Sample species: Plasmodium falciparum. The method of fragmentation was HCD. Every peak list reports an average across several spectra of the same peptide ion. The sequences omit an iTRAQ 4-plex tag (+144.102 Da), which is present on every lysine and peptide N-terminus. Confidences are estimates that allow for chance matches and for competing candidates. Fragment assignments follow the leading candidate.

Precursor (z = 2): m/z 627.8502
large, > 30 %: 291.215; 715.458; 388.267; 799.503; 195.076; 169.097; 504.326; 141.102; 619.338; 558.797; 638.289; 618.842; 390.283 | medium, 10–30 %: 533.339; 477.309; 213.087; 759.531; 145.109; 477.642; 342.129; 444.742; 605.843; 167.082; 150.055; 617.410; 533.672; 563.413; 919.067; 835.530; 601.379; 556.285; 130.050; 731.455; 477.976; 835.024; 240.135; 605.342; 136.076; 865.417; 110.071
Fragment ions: 291.215 [y1], 504.326 [y3], 619.338 [p-NH3^2], 638.289 [b4], 618.842 [p-H2O^2], 390.283 [y2], 145.109 [whole tag], 617.410 [y4], 731.455 [y5], 136.076 [immonium Y], 865.417 [b6]
Match: ESYNINVK
Probability: 99%
Alternative assignments: none
PTMs: only the fixed ones | Monoisotopic mass: 1253.6859 Da | Bonds covered: 5 of 7 | Stretches of unproven order: E1-Y3